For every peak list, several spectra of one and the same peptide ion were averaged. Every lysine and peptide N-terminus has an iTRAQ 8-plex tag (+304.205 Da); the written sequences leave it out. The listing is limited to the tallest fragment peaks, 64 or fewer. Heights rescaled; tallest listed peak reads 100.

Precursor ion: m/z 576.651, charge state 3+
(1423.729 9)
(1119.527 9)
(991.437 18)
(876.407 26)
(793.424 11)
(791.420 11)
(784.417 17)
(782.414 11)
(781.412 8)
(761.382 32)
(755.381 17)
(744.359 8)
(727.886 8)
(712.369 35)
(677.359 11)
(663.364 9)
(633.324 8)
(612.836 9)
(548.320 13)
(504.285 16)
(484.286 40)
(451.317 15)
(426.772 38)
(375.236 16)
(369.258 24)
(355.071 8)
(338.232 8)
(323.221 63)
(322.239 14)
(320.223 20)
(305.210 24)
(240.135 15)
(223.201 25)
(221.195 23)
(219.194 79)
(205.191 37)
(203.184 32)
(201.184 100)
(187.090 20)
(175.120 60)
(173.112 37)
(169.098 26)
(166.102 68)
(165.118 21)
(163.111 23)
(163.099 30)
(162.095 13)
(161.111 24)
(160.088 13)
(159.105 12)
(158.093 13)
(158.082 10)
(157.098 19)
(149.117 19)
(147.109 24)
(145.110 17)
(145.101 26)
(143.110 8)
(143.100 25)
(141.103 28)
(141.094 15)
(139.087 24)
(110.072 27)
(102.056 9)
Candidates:
* KDDQEETVR (prob. 0.99)
Modified residues: only the fixed ones
Elemental formula: C58[13C]14H122N20[15N]2O26
Calculated mass: 1726.9311 Da
Backbone bonds with an ion: 8 of 8
Assigned peaks:
y_1	175.120
y_3	375.236
y_4	504.285
y_5	633.324
y_6	761.382
y_7	876.407
y_8	991.437
b_1 2+	369.258
b_2 2+	426.772
b_3 2+	484.286
b_4 2+	548.320
b_5 2+	612.836
b_6 2+	677.359
b_7 2+	727.886
y_1-NH3	158.093
y_6-NH3	744.359
imm E	102.056
tag ion	305.210

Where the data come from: The sample was obtained from Escherichia coli. For these spectra the fragmentation method was HCD.